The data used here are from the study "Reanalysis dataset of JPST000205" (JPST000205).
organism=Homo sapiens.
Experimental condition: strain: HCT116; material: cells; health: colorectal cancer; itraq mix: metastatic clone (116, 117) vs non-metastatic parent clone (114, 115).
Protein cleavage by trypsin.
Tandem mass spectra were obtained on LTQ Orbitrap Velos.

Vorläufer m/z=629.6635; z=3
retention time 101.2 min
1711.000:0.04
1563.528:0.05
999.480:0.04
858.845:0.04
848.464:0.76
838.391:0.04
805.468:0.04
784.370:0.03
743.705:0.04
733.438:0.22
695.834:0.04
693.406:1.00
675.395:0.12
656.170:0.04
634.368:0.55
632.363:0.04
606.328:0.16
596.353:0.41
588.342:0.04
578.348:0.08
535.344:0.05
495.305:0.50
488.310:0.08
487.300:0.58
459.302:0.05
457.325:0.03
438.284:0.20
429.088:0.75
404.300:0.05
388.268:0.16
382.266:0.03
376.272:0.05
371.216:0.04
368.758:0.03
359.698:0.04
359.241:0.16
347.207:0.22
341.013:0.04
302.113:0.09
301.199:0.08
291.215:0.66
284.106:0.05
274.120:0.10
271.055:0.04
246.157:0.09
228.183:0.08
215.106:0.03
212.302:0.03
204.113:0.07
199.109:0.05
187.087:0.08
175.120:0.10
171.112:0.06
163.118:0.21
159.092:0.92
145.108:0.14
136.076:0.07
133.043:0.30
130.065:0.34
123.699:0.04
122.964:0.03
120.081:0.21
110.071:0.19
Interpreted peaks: {"y1": 291.215, "y2": 438.284, "y3": 495.305, "y4": 596.353, "y5": 693.406, "y5++": 347.207, "b1": 246.157, "b2": 359.241, "b3": 487.300, "b4": 634.368, "b5": 733.438, "b6": 848.464, "y4-H2O": 578.348, "y5-H2O": 675.395, "a3": 459.302, "int PT-CO": 171.112, "int PT": 199.109, "int DW-CO": 274.120, "int DW": 302.113, "immonium F": 120.081, "immonium C(cam)": 133.043, "immonium W": 159.092, "whole tag": 145.108}
Match: [iTRAQ4plex]-TIQFVDWC[Carbamidomethyl]PTGFK[iTRAQ4plex] (99%)
Mods: an iTRAQ 4-plex tag on the N-terminus, carbamidomethylation on C8 and an iTRAQ 4-plex tag on K13
Formula: C83[13C]6H131N19[15N]2O22S
Monoisotopic mass: 1885.9640 Da
Precursor error: +2.5 ppm
Intensity explained: 69%
Bonds covered: 11 of 12
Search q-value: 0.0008
Order not fixed by the main ion series: W7-C8